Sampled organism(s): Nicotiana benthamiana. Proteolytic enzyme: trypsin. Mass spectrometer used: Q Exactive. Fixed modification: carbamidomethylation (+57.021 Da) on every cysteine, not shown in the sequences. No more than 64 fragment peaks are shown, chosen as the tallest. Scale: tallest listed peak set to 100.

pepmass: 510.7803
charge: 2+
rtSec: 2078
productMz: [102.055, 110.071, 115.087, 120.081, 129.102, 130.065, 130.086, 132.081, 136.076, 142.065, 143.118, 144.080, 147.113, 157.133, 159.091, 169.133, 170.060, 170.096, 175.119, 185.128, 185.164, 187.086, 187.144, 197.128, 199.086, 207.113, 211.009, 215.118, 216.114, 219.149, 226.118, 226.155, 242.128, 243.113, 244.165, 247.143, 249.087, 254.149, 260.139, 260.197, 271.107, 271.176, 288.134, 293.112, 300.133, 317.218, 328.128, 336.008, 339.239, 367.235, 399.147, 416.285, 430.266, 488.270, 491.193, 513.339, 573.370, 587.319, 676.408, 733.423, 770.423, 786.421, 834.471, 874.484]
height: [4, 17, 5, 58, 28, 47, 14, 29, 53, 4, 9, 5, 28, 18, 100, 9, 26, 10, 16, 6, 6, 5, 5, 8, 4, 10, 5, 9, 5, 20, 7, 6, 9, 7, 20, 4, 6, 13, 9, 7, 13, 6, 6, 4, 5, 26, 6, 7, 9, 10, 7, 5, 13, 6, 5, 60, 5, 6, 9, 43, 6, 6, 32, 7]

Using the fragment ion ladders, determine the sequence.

Precursor (2+) at m/z 510.7803: neutral mass 1019.546 Da.

y ladder from the C-terminus, baseline water + proton = 19.018:
y1 147.113: +128.095 = K
y2 260.197: +113.084 = L/I
y3 317.218: +57.021 = G
y4 416.285: +99.067 = V
y5 513.339: +97.054 = P
y6 676.408: +163.069 = Y
y7 733.423: +57.015 = G
y8 834.471: +101.048 = T
Intact peptide (MH+) less the final y ion: 186.08 = W

Matched peptide: WTGYPVGIK. Calculated mass: 1019.544 Da. Telling L from I takes more than these masses.

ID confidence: 99%
What each peak is: y1 at 147.11, y2 at 260.20, y3 at 317.22, y4 at 416.29, y5 at 513.34, y6 at 676.41, y7 at 733.42, y8 at 834.47, b2 at 288.13, y1-H2O at 129.10, y1-NH3 at 130.09, a2 at 260.14, int. PV-CO at 169.13, int. PV at 197.13, int. PVG at 254.15, int. PVGI at 367.24, imm(Y) at 136.08, imm(W) at 159.09